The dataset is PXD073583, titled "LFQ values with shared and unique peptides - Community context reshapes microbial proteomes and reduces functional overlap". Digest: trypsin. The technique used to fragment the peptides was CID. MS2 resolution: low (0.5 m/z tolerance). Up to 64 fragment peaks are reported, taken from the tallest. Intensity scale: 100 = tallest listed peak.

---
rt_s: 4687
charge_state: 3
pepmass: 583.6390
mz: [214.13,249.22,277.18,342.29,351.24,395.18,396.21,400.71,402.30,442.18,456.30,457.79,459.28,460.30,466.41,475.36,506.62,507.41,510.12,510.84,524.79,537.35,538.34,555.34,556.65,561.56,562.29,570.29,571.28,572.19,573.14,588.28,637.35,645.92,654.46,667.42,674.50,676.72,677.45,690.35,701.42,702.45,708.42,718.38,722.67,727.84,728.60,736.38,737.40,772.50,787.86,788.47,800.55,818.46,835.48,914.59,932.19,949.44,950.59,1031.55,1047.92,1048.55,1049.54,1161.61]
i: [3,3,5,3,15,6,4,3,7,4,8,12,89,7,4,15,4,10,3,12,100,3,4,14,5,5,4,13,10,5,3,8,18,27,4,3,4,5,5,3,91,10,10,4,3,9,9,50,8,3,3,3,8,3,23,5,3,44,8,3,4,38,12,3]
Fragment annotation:
ion	m/z
b(9)++	524.79
y(6)	701.42
y(4)	459.28
b(6)	736.38
b(8)	949.44
b(9)	1048.55
b(11)++	645.92
b(7)	835.48
b(5)	637.35
b(8)++	475.36
y(6)++	351.24
y(5)-H2O	570.29
y(8)++	457.79
b(9) M+1	1049.54
y(6) M+1	702.45
y(9)++	507.41
a(6)	708.42
y(13)-H2O++	727.84
b(6) M+1	737.40
b(8) M+1	950.59
y(5)	588.28
y(7)	800.55
y(4) M+1	460.30
y(3)	402.30
y(8)	914.59
b(2)	277.18
b(12)++	674.50
b(6)-H2O	718.38
a(2)	249.22
b(9)-NH3	1031.55
y(7)++	400.71
b(10)	1161.61
Shortlist: {"YINDMVVNVLEGNLR": "very high"}
Mods: none
Formula: C76H125N21O24S
Mass error: +1.4 ppm
Explained intensity: 81%
Bond coverage: 9 of 14
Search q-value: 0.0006
Taxon: Butyrivibrio fibrisolvens
Measured neutral mass: 1747.895 Da
Order not fixed by the main ion series: Y1-I2, N3-M5, N13-R15